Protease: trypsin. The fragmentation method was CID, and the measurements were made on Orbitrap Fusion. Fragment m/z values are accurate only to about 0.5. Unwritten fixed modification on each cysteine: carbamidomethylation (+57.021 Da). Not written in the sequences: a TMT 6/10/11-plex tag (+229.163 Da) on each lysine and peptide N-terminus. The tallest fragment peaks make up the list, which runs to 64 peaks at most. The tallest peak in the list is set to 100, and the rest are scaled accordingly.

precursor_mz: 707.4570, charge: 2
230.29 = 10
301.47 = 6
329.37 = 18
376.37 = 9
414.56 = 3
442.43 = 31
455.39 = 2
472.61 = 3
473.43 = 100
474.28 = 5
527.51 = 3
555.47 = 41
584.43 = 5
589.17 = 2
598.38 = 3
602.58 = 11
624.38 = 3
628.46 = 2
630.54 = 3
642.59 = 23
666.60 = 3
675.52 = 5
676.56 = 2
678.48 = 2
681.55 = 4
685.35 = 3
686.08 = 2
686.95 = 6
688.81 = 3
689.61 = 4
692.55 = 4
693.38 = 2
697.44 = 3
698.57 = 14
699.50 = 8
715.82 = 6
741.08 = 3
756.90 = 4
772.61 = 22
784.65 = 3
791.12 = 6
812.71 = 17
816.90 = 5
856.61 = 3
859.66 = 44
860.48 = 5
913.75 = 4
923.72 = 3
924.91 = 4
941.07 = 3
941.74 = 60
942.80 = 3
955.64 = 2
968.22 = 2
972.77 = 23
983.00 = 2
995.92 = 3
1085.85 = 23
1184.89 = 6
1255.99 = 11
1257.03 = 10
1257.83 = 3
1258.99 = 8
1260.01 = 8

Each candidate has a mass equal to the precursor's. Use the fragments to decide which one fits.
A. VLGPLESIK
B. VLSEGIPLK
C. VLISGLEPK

C = VLISGLEPK.

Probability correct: 0.99
Peak identities: [(301.47, "a1"), (329.37, "b1"), (376.37, "y1"), (414.56, "a2"), (442.43, "b2"), (455.39, "y2-H2O"), (473.43, "y2"), (474.28, "y2 M+1"), (527.51, "a3"), (555.47, "b3"), (584.43, "y3-H2O"), (602.58, "y3"), (642.59, "b4"), (681.55, "b5-H2O"), (772.61, "y5"), (784.65, "a6"), (812.71, "b6"), (859.66, "y6"), (860.48, "y6 M+1"), (913.75, "a7"), (923.72, "b7-H2O"), (941.74, "b7"), (942.80, "b7 M+1"), (955.64, "y7-NH3"), (972.77, "y7"), (1085.85, "y8")]